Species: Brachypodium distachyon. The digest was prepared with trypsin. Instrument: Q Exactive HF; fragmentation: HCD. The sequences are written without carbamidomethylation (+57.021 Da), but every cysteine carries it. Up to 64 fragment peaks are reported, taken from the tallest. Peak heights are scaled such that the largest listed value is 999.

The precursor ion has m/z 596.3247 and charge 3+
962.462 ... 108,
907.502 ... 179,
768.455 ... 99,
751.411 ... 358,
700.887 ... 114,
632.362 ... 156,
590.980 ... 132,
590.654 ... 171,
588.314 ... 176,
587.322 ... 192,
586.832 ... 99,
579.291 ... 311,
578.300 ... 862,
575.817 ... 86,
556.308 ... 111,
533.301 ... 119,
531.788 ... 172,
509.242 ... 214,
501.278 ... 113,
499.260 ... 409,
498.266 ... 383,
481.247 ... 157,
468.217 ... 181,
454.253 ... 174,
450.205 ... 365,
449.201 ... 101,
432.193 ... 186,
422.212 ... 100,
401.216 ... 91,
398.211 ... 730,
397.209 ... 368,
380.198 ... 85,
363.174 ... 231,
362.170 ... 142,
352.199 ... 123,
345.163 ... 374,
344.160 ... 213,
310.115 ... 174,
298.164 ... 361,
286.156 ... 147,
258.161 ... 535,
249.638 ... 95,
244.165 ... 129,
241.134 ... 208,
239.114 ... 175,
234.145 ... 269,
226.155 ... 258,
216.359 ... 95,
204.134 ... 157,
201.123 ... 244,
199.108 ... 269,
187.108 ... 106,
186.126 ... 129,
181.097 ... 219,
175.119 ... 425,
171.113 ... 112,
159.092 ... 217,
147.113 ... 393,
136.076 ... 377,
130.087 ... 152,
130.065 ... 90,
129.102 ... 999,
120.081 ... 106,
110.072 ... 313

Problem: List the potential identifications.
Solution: WVTHIKDSPKPPPER
P(correct): 99%
Not ruled out: none found

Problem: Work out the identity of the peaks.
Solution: y1 +R (175.119), y3 +PE (401.216), y4 +P (498.266), y4++ (249.638), y5++ +P (298.164), y8 +SPK (907.502), y8++ (454.253), y10++ +KD (575.817), y11++ +I (632.362), y12++ +H (700.887), y13++ +T (751.411), y13+++ (501.278), b2 +WV (286.156), y4-NH3 (481.247), y5-NH3 (578.300), b10-NH3++ (588.314), a2 (258.161), prec-NH3+++ (590.654), THI internal (352.199), imm H (110.072), imm W (159.092)